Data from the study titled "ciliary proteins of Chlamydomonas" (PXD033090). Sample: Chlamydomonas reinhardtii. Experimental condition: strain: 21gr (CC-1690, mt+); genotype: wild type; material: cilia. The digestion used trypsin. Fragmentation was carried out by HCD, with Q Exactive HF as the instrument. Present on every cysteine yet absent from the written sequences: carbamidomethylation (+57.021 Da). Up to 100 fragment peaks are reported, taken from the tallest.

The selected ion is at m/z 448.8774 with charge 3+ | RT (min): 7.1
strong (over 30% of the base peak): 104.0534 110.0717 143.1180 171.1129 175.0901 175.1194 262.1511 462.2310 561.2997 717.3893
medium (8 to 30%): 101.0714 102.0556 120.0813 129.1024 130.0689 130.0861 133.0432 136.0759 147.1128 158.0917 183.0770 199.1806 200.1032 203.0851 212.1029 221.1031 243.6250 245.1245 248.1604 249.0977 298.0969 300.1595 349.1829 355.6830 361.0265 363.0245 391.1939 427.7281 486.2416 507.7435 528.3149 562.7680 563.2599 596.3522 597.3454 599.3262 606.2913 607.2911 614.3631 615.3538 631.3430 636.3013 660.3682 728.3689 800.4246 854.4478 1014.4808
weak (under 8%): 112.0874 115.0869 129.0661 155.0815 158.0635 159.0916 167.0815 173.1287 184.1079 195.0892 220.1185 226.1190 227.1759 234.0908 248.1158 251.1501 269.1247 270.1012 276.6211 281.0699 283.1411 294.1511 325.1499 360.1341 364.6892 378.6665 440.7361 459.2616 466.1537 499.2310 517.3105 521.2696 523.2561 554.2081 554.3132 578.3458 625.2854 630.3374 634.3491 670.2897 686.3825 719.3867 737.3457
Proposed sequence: MAQCHGVVAESR
ID confidence: 99%
Elemental formula: C53H89N19O18S2
Calculated monoisotopic mass: 1343.6074 Da
Precursor error: +2.2 ppm
Cleavages seen: 11 of 11
Taxon: Chlamydomonas reinhardtii
Precursor neutral mass: 1343.610 Da
Order not fixed by the main ion series: none
Fragment annotation: 104.0534 -> imm. M | 110.0717 -> imm. H | 717.3893 -> y_7 | 262.1511 -> y_2 | 143.1180 -> internal VA-CO | 175.0901 -> a_2 | 561.2997 -> y_5 | 175.1194 -> y_1 | 171.1129 -> internal VA | 462.2310 -> y_4 | 854.4478 -> y_8 | 427.7281 -> y_8++ | 200.1032 -> internal AQ | 133.0432 -> imm. C(cam) | 607.2911 -> y_11++ | 563.2599 -> y_10-NH3++ | 101.0714 -> imm. Q | 158.0917 -> y_1-NH3 | 660.3682 -> y_6 | 1014.4808 -> y_9 | 562.7680 -> y_10-H2O++ | 298.0969 -> internal CH | 203.0851 -> b_2 | 507.7435 -> y_9++ | 245.1245 -> y_2-NH3 | 391.1939 -> y_3 | 102.0556 -> imm. E | 112.0874 -> imm. R-NH3 | 360.1341 -> internal AQC | 195.0892 -> internal HG | 499.2310 -> y_9-NH3++ | 270.1012 -> internal CH-CO